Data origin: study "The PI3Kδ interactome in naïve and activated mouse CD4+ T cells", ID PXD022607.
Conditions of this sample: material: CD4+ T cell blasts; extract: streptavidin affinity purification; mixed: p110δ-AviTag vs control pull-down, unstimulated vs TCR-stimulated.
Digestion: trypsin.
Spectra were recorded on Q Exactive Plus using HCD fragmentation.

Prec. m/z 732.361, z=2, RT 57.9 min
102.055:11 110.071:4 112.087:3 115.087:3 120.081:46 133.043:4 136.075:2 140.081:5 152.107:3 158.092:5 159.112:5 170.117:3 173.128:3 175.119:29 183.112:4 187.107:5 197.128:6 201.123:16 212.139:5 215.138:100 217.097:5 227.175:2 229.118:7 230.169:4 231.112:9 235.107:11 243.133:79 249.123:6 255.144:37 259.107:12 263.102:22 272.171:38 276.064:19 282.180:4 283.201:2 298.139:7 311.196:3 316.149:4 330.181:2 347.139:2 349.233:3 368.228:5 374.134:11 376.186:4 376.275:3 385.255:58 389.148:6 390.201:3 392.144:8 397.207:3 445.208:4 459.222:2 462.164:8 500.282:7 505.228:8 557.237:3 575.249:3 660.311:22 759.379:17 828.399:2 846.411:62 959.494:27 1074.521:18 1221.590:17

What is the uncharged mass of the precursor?
The value is 1462.707 Da, the product of (m/z − 1.00728) and 2.

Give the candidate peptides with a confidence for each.
LEFDISVC(cam)DLPR
Certainty: very strong, 99%

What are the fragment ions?
102.055,imm E
112.087,imm R-NH3
120.081,imm F
133.043,imm C(cam)
158.092,y_1-NH3
159.112,SV-CO internal
173.128,IS-CO internal
175.119,y_1
183.112,IS-H2O internal
187.107,SV internal
201.123,IS internal
215.138,a_2
229.118,DI internal
235.107,FD-CO internal
243.133,b_2
255.144,y_2-NH3
263.102,FD internal
272.171,y_2
276.064,C(cam)D internal
298.139,DIS-H2O internal
316.149,DIS internal
347.139,SVC(cam) internal
368.228,y_3-NH3
374.134,EFD-H2O internal
376.186,FDI internal
385.255,y_3
389.148,C(cam)DL internal
390.201,b_3
392.144,EFD internal
462.164,SVC(cam)D internal
500.282,y_4
505.228,b_4
660.311,y_5
759.379,y_6
828.399,y_7-H2O
846.411,y_7
959.494,y_8
1074.521,y_9
1221.590,y_10

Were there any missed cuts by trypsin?
No site was missed.

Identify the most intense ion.
m/z 215.138 corresponds to a_2, i.e. the first 2 residues (LE), charge 1+, minus CO.

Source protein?
Phosphatidylinositol 4,5-bisphosphate 3-kinase catalytic subunit delta isoform (Pik3cd, O35904), residues 375 to 386; number of other genes with the same peptide: 1.